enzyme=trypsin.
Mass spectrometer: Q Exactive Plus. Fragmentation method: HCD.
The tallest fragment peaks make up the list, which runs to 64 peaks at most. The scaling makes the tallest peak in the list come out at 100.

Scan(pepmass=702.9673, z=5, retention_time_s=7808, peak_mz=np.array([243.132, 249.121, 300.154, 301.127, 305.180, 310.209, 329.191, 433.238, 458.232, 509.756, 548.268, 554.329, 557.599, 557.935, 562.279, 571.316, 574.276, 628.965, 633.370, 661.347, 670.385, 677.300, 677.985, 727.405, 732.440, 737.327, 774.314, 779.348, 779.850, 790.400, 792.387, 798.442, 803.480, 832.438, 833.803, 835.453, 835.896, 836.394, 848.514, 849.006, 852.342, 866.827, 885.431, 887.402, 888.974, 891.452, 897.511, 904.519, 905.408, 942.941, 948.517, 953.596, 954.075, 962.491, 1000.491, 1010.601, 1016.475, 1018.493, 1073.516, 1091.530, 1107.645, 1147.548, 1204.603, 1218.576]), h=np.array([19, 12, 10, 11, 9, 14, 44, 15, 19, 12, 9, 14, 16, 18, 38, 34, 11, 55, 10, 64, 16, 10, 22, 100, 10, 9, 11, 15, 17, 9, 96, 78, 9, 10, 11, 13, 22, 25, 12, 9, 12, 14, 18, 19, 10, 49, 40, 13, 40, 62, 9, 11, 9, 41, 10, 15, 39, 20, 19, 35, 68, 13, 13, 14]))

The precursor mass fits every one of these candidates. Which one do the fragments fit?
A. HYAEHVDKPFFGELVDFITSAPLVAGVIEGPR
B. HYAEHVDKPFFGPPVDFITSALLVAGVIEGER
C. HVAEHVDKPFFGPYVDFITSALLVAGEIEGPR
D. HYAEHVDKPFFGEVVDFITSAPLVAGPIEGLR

A
Matches among the b and y ions: 20 for A, 2 for B, 4 for C and 3 for D.

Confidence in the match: secure, 99%
Peak assignments: {"int(EL)": 243.132, "int(GEL)": 300.154, "b2": 301.127, "int(PLV)": 310.209, "y3": 329.191, "y4": 458.232, "y11++": 554.329, "b14+++": 557.599, "b14+++ M+1": 557.935, "y5": 571.316, "b16+++": 628.965, "y6": 670.385, "b17+++": 677.985, "y7": 727.405, "b6": 737.327, "b13++": 779.348, "b13++ M+1": 779.850, "y8": 798.442, "b14++": 835.896, "b14++ M+1": 836.394, "b15++": 885.431, "y9": 897.511, "b16++": 942.941, "y10": 1010.601, "b17++": 1016.475, "y11": 1107.645}